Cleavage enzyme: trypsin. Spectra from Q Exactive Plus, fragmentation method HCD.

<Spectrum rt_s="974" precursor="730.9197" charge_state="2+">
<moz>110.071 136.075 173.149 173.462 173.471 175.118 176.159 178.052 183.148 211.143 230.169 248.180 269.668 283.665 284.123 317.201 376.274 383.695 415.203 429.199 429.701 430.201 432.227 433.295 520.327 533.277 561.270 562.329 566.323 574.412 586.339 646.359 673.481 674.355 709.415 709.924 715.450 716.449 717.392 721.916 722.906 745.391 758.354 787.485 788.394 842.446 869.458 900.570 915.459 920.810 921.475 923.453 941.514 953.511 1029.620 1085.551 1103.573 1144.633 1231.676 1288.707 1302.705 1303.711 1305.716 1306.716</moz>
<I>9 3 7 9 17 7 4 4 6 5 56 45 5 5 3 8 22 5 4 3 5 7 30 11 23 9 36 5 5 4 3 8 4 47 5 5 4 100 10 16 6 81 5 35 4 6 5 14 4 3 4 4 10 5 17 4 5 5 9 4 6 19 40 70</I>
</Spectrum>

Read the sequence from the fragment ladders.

The uncharged mass of the precursor at m/z 730.9197 (2+) is 1459.825 Da.

y series, reading in from the C-terminus, initial value water plus a proton (19.018):
y1 376.274: +357.256 = K(+229.16)
y2 433.295: +57.021 = G
y3 520.327: +87.032 = S
y5 716.449: +196.122 = a gap that could be P + V
y6 787.485: +71.036 = A
y7 900.570: +113.085 = L/I
y8 1029.620: +129.050 = E
y9 1144.633: +115.013 = D
From the last y ion to the intact peptide (MH+): 316.20 = S with the terminal +229.16

Reading from the N-terminal end, the b series starts at a proton (1.007):
b1 317.201: +316.194 = S with the terminal +229.16
b2 432.227: +115.026 = D
b3 561.270: +129.043 = E
b4 674.355: +113.085 = L/I
b5 745.391: +71.036 = A
b6 842.446: +97.055 = P
b7 941.514: +99.068 = V
From the last b ion to the whole peptide (MH+ - H2O): 501.31 = an unresolved gap

Peptide matched to the spectrum: (tmt)-SDELAPVSGK(tmt), computed mass 1459.829 Da. The mass differences alone cannot distinguish L from I.

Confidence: 0.99
Ions assigned: 376.274 y1 | 433.295 y2 | 520.327 y3 | 716.449 y5 | 787.485 y6 | 900.570 y7 | 1029.620 y8 | 1144.633 y9 | 317.201 b1 | 432.227 b2 | 561.270 b3 | 674.355 b4 | 745.391 b5 | 842.446 b6 | 941.514 b7 | 533.277 a3 | 646.359 a4 | 717.392 a5 | 721.916 parent-H2O++ | 429.199 internal DELA | 230.169 whole tag